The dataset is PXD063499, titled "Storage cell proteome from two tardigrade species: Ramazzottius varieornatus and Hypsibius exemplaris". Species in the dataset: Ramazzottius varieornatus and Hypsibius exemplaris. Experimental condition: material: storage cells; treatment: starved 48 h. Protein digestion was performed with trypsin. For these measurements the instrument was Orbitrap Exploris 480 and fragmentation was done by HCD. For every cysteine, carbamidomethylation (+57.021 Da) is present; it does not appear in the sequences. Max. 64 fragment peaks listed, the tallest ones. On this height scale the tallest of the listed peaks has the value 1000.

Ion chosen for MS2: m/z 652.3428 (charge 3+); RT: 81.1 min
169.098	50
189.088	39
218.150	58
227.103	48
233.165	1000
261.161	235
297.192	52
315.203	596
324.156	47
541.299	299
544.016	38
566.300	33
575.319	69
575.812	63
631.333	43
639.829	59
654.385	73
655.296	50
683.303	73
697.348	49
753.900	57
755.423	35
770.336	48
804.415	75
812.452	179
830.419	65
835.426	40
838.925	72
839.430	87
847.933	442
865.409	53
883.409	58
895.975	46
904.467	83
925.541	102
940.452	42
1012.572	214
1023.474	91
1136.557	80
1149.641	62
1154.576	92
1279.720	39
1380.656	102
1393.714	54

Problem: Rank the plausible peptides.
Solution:
  FLSTLDEHSLGTLPEPAK 0.99

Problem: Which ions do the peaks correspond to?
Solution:
y2 218.150
y3 315.203
y5 541.299
y6 654.385
y7 755.423
y8 812.452
y9 925.541
y10 1012.572
y11 1149.641
y11(2+) 575.319
y12(2+) 639.829
y13 1393.714
y13(2+) 697.348
y14(2+) 753.900
y15(2+) 804.415
y16(2+) 847.933
y17(2+) 904.467
b2 261.161
y3-18 297.192
y12-17(2+) 631.333
y16-18(2+) 838.925
y16-17(2+) 839.430
y17-17(2+) 895.975
a2 233.165
int. PA 169.098
int. ST 189.088
int. PE 227.103
int. PEP 324.156

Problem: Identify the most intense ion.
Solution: m/z 233.165 represents a2, namely the first 2 residues (FL), charge 1+, minus CO.

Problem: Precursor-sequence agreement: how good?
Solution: By calculation the m/z is 652.3422, which means an error of +0.9 ppm.

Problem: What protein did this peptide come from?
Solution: Uncharacterized protein (RvY_00495-1, A0A1D1UJ93, Ramazzottius varieornatus), residues 303 to 320.

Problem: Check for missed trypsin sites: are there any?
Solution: No.